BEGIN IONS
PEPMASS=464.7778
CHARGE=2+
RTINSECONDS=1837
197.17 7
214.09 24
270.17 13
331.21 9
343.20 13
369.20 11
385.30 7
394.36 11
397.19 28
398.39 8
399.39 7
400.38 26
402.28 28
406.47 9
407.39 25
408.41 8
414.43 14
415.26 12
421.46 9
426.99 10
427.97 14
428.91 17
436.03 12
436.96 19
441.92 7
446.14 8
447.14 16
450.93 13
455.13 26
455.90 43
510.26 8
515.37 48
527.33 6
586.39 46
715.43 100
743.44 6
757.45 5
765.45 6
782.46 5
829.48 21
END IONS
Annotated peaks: y3 +AIK 331.21, y4 +A 402.28, y5 +L 515.37, y6 +A 586.39, y7 +E 715.43, y8 +N 829.48, b2 +VN 214.09, b3 +E 343.20, b5 +AL 527.33, b8 +AAI 782.46, y4-NH3 385.30, b2-NH3 197.17, b4-NH3 397.19, b5-NH3 510.26, b8-NH3 765.45, precursor-H2O++ 455.90, b4-NH3 13C 398.39
Matches:
1) VNEALAAIK [99%]
Theoretical neutral mass: 927.5389 Da | Precursor mass error: +2.3 ppm | Backbone bonds with an ion: 7 of 8 | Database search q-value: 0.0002 | Protein: Basic amino acid ABC transporter substrate-binding protein (JK351_13415, A0A8T5C4B6) | Protein's organism: Haloferax volcanii

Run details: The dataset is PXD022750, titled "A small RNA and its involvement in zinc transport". In terms of species, the sample is from Haloferax volcanii. Proteins were proteolysed with trypsin. The spectra come from LTQ Orbitrap Velos, and fragmentation was by CID. Fragment m/z values are accurate only to about 0.5.